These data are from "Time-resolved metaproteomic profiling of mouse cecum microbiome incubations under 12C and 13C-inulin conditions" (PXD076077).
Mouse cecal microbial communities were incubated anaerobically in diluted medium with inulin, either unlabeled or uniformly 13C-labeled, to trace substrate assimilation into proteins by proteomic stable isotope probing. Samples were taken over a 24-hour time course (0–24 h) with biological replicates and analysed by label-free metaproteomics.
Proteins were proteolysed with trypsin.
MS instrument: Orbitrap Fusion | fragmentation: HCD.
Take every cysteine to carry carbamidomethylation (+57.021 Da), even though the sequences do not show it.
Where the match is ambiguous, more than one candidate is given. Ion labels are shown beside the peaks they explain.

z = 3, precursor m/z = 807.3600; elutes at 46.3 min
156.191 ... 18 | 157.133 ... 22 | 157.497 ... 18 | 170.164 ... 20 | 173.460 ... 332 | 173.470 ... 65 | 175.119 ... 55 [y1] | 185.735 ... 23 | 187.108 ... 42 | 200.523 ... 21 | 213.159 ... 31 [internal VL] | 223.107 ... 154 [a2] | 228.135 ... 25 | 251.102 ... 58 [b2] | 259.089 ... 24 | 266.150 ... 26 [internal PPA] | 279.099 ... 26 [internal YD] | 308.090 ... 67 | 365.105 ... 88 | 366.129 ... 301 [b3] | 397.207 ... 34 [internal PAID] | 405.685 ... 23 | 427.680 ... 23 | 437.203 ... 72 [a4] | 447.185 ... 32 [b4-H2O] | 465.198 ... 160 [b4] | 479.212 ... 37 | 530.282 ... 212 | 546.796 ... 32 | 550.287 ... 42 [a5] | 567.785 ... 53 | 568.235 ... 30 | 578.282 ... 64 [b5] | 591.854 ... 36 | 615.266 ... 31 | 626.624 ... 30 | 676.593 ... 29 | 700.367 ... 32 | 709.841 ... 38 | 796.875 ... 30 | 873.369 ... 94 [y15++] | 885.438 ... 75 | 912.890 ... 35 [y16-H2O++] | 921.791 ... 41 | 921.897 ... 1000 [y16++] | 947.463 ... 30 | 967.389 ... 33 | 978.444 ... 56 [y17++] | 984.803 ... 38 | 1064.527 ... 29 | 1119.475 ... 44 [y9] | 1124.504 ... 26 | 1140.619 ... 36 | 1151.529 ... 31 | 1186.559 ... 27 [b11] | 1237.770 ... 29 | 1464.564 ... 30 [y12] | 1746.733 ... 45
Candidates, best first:
#1 SYDVLPPAIDDDNEYSQAHDR (prob. 90%)
PTMs: none; Theoretical neutral mass: 2419.0564 Da; Precursor error: +0.7 ppm; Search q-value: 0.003; Precursor neutral mass: 2419.058 Da